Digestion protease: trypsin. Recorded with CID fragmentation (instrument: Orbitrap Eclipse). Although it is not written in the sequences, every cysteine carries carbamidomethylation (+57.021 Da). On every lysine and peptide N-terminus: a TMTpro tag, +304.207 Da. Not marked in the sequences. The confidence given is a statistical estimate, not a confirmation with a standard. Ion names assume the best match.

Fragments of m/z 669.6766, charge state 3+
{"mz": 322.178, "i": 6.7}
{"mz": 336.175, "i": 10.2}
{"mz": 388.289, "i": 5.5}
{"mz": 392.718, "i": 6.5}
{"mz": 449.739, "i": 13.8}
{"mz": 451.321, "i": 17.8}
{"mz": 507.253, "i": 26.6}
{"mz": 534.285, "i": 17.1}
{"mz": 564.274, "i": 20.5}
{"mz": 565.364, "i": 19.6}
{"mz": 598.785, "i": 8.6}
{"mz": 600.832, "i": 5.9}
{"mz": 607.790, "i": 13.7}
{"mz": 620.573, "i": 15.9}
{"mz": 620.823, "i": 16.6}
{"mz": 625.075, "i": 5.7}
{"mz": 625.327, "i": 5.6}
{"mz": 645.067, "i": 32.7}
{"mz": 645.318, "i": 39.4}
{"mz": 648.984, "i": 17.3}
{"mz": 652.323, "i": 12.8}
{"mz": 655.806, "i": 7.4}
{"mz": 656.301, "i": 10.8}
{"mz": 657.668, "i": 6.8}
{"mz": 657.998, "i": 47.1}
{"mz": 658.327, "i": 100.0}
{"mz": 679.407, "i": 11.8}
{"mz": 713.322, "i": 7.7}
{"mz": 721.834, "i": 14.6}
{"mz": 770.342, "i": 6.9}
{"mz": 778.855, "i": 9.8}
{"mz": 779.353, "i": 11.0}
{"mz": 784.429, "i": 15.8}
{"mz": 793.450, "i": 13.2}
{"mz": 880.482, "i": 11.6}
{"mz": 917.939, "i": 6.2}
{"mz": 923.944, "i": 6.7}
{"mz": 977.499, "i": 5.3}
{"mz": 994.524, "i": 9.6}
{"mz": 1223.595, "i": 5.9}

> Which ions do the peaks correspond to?
y1 +K 451.32 | y2 +N 565.36 | y3 +N 679.41 | y4 +N 793.45 | y5 +S 880.48 | y6 +N 994.52 | y8 +ND 1223.60 | b2 +ND 534.29 | b3 2+ +H 336.18 | b4 +I 784.43 | b4 2+ 392.72 | b5 2+ +N 449.74 | b6 2+ +D 507.25 | b7 2+ +N 564.27 | b8 2+ +S 607.79 | b10 2+ +NN 721.83 | b11 2+ +N 778.86 | y6-NH3 977.50 | b8-H2O 2+ 598.79 | b9-H2O 2+ 655.81 | b9-NH3 2+ 656.30 | b10-NH3 2+ 713.32 | b11-NH3 2+ 770.34 | b11 2+ isotope 779.35

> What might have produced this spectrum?
NDHINDNSNNNK
ID confidence: 99%

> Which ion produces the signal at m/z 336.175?
The ion at m/z 336.175 is b3 2+, corresponding to the first 3 residues (NDH), charge 2+.

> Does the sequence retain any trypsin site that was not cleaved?
None.

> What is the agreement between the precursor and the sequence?
Theoretical m/z 669.6760; mass error +0.8 ppm.